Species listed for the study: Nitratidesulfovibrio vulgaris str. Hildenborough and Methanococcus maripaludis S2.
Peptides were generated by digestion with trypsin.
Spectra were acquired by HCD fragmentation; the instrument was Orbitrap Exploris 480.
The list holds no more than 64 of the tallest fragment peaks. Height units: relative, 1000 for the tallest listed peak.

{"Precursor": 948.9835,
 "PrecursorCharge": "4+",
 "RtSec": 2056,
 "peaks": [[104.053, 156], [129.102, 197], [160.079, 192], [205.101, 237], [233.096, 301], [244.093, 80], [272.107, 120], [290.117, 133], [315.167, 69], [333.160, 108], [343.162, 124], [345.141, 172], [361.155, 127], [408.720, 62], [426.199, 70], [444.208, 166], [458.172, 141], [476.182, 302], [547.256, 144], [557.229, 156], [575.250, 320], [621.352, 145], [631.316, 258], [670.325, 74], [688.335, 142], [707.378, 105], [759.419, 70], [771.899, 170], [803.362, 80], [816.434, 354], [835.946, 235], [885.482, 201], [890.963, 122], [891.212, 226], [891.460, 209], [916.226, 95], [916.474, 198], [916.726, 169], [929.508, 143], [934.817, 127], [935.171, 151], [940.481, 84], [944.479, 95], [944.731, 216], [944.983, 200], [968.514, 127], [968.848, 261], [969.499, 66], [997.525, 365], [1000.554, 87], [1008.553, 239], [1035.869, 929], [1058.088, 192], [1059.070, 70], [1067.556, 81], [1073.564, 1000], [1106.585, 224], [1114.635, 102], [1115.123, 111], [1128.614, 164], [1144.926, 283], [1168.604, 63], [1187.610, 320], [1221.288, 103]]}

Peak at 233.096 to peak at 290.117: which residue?
The spacing comes out at 57.021. That corresponds to glycine (G), residue mass 57.021.

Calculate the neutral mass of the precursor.
First m/z − 1.00728, then × 4: 3791.905 Da.

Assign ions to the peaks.
y6 (631.316), y7 +K (759.419), y8 +G (816.434), y8++ (408.720), y9 +I (929.508), y10 +A (1000.554), y12 +GA (1128.614), y13++ +I (621.352), y15++ +GD (707.378), y16++ +E (771.899), y17++ +K (835.946), y18++ +V (885.482), y20++ +FV (1008.553), y21++ +V (1058.088), y22++ +I (1114.635), y28+++ (968.514), y29+++ +S (997.525), y30+++ +D (1035.869), y31+++ +I (1073.564), y32+++ +V (1106.585), y33+++ +D (1144.926), y34+++ +A (1168.604), y35+++ +G (1187.610), y35++++ (890.963), y36+++ +T (1221.288), y36++++ (916.226), b2 +MT (233.096), b3 +G (290.117), b4 +A (361.155), b5 +D (476.182), b6 +V (575.250), b7 +I (688.335), b8 +D (803.362), b3-H2O (272.107), b5-H2O (458.172), b7-H2O (670.325), a2 (205.101), a4 (333.160), a6 (547.256), prec-H2O++++ (944.479), prec-NH3++++ (944.731), internal EN (244.093), internal KEG (315.167), internal ENV (343.162), internal TGAD (345.141), imm(M) (104.053), y35++++ iso1 (891.212), y35++++ iso2 (891.460), y36++++ iso1 (916.474), y36++++ iso2 (916.726), prec-NH3++++ iso1 (944.983), y28+++ iso1 (968.848)

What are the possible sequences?
1. MTGADVIDSTSDDEKIVFVVKEGDIGAAIGKGGENVR (0.99)